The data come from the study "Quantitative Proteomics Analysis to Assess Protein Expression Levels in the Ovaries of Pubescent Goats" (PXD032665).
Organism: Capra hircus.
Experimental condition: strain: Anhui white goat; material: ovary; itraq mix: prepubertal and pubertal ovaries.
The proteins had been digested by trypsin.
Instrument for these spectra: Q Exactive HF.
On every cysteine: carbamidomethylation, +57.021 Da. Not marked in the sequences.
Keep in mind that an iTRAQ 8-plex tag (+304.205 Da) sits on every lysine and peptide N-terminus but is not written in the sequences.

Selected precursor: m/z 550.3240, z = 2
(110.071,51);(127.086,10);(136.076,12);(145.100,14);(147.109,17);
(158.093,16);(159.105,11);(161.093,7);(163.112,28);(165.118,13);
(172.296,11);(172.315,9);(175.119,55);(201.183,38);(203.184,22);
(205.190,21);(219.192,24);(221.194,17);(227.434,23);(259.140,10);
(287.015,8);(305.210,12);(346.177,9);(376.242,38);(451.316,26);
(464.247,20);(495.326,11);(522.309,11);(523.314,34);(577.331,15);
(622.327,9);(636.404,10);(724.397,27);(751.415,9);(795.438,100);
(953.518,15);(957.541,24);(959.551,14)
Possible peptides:
#1 AFITSTR: 0.45
#2 AFLTSTR: 0.45
I/L variants: identical fragment masses.
Labelled peaks under the best match: 158.093: y1-17; 175.119: y1; 259.140: y2-17; 305.210: whole tag; 346.177: y3-17; 376.242: b1; 464.247: y4; 495.326: a2; 523.314: b2; 577.331: y5; 636.404: b3; 724.397: y6